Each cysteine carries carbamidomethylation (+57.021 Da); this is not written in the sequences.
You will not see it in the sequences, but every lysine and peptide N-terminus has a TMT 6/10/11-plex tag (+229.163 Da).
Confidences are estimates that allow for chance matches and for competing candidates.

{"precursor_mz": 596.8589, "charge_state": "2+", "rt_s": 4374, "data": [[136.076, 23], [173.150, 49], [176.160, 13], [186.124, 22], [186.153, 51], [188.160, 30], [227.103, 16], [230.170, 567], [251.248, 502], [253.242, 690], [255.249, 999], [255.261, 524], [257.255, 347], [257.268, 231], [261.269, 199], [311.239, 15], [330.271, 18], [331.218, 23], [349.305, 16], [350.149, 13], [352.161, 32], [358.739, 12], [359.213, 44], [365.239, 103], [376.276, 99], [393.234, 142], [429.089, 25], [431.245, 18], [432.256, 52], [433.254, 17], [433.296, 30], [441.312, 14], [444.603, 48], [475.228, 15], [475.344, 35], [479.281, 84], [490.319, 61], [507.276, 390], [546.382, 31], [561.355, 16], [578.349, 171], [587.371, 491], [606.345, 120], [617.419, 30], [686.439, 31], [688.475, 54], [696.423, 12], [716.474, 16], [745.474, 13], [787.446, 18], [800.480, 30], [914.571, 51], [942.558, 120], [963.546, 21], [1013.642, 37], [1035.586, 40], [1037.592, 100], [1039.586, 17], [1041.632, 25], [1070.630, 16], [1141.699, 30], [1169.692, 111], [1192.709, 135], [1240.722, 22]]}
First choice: YNVPGGK (near certain)
Molecular formula: C49[13C]8H91N11[15N]2O14
Precursor mass error: +1.3 ppm
Matched intensity: 34%
Cleavages seen: 6 of 6
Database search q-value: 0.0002
Neutral mass: 1191.703 Da
Explained peaks:
136.076 immonium Y
230.170 intact tag
365.239 a1
376.276 y1
393.234 b1
433.296 y2
479.281 a2
490.319 y3
507.276 b2
578.349 a3
587.371 y4
606.345 b3
686.439 y5
800.480 y6
1192.709 precursor

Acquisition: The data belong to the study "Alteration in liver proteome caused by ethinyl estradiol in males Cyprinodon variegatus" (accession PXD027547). The sample under study is from Cyprinodon variegatus. Conditions of this sample: run type: fraction series; material: liver; sex: male; TMT mix: 5 ethinyl estradiol 100 ng/L pools and 5 solvent control (DMSO) pools; time: 7 days exposure. The proteins were cleaved with trypsin. Note that the instrument was LTQ Orbitrap Elite.